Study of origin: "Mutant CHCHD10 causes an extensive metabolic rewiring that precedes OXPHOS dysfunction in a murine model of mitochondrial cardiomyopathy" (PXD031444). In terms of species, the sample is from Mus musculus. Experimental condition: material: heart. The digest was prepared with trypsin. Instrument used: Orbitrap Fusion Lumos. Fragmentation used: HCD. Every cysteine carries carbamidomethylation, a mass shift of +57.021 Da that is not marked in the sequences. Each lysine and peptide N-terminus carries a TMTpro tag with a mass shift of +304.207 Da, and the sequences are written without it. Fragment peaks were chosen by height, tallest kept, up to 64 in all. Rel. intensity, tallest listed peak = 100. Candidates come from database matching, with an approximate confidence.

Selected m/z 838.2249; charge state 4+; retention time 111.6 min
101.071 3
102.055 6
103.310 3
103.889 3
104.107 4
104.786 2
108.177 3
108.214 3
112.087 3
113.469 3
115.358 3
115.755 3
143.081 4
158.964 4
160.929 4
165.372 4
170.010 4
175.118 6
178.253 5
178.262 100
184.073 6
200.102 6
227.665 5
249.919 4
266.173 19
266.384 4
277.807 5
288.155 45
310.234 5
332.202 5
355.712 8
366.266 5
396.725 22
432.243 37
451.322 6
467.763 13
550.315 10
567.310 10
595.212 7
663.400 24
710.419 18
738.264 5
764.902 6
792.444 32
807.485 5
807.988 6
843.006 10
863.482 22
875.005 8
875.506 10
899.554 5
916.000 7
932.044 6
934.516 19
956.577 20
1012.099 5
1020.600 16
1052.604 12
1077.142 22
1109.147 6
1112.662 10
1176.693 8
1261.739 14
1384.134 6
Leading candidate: TGSLEAAQALQNLALM[Oxidation]RPELVIPPVLER - 0.90
Modified residues: oxidation on M16; Mass error: -1.8 ppm; Matched intensity: 36%; Bond coverage: 11 of 27; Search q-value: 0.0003; Species: Mus musculus; Precursor neutral mass: 3348.870 Da; Residues the ladder does not order: T1-S3, Q8-A9, Q11-L13, A14-R17, P18-I22, P23-E27
Interpreted peaks:
101.071 3 imm Q
102.055 6 imm E
103.310 3 n/a
103.889 3 n/a
104.107 4 n/a
104.786 2 n/a
108.177 3 n/a
108.214 3 n/a
112.087 3 imm R-NH3
113.469 3 n/a
115.358 3 n/a
115.755 3 n/a
143.081 4 n/a
158.964 4 n/a
160.929 4 n/a
165.372 4 n/a
170.010 4 n/a
175.118 6 y1+
178.253 5 n/a
178.262 100 n/a
184.073 6 n/a
200.102 6 n/a
227.665 5 n/a
249.919 4 n/a
266.173 19 n/a
266.384 4 n/a
277.807 5 n/a
288.155 45 n/a
310.234 5 n/a
332.202 5 n/a
355.712 8 y6++
366.266 5 n/a
396.725 22 n/a
432.243 37 n/a
451.322 6 n/a
467.763 13 n/a
550.315 10 b3+
567.310 10 n/a
595.212 7 n/a
663.400 24 b4+
710.419 18 y6+
738.264 5 n/a
764.902 6 n/a
792.444 32 b5+
807.485 5 n/a
807.988 6 n/a
843.006 10 y15-CH4SO++
863.482 22 b6+
875.005 8 y15++
875.506 10 y15++ iso1
899.554 5 n/a
916.000 7 n/a
932.044 6 n/a
934.516 19 b7+
956.577 20 n/a
1012.099 5 n/a
1020.600 16 y18-CH4SO++
1052.604 12 y18++
1077.142 22 y19-CH4SO++
1109.147 6 y19++
1112.662 10 n/a
1176.693 8 n/a
1261.739 14 y11+
1384.134 6 n/a